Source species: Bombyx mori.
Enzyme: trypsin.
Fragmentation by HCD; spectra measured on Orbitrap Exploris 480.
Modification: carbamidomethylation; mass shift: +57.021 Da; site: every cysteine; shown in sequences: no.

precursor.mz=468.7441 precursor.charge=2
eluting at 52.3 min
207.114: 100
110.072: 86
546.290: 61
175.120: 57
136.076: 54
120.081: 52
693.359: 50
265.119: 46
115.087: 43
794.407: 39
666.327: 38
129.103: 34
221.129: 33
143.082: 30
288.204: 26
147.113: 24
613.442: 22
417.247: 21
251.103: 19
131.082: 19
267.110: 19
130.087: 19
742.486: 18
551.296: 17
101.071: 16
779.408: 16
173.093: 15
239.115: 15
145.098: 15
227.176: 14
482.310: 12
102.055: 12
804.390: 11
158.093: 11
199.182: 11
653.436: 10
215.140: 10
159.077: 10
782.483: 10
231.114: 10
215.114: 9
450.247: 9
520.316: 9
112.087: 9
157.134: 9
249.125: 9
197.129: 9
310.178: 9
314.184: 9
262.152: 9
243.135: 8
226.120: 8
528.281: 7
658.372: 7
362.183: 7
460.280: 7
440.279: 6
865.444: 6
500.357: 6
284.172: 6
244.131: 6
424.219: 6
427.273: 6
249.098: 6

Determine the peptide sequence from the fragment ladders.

Precursor m/z 468.7441, charge 2+, neutral mass 935.474 Da.

With water plus a proton (19.018) as the starting point, the y ladder from the C-terminus reads:
y1 175.120: +156.102 = R
y2 288.204: +113.084 = L/I
y3 417.247: +129.043 = E
y4 546.290: +129.043 = E
y5 693.359: +147.069 = F
y6 794.407: +101.048 = T
y7 865.444: +71.037 = A
Taking the last y ion from MH+ leaves 71.04 = A

b ions in order from the N-terminus, measured from a proton (1.007):
b2 143.082: +142.075 = perhaps A + A
b3 244.131: +101.049 = T

Peptide: AATFEELR | calculated mass: 935.471 Da. Telling L from I takes more than these masses.

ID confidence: 99%
Ions assigned: {"imm(E)": 102.055, "imm(R-NH3)": 112.087, "a2": 115.087, "imm(F)": 120.081, "b2": 143.082, "y1-NH3": 158.093, "y1": 175.120, "b3-H2O": 226.120, "b3": 244.131, "y2": 288.204, "y3": 417.247, "y7-H2O^2": 424.219, "y4-H2O": 528.281, "y4": 546.290, "y5": 693.359, "y6": 794.407, "y7": 865.444}